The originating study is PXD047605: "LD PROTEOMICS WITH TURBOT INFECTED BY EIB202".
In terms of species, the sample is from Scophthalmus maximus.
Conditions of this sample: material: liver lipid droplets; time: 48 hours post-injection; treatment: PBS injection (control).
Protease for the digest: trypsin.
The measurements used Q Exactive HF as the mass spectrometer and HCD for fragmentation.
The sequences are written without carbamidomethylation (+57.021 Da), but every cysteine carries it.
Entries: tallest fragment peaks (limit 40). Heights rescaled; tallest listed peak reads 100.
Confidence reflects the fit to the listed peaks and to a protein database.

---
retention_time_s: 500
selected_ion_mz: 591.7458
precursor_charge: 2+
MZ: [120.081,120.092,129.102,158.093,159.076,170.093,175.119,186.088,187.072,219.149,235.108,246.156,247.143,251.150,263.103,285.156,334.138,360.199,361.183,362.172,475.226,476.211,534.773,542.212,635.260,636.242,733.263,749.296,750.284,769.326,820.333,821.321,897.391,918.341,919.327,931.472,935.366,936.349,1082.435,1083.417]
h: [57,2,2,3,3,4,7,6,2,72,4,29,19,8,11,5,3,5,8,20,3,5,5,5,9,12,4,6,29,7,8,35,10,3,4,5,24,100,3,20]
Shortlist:
1) VFDANCDN(+0.98)AR [fairly high]
PTMs: deamidation on N8
Error: -0.1 ppm
Intensity explained: 81%
Bonds covered: 9 of 9
Observed mass: 1181.477 Da
Stretches of unproven order: none
What each peak is: 120.081 [F immonium], 158.093 [y1-17], 159.076 [internal-DA-28], 175.119 [y1], 186.088 [internal-AN], 187.072 [internal-DA], 219.149 [a2], 235.108 [internal-FD-28], 246.156 [y2], 247.143 [b2], 263.103 [internal-FD], 334.138 [internal-FDA], 361.183 [y3], 362.172 [b3], 476.211 [y4], 542.212 [y9^2], 636.242 [y5], 733.263 [y6-17], 750.284 [y6], 821.321 [y7], 918.341 [y8-18], 919.327 [b8-18], 936.349 [y8], 1083.417 [y9]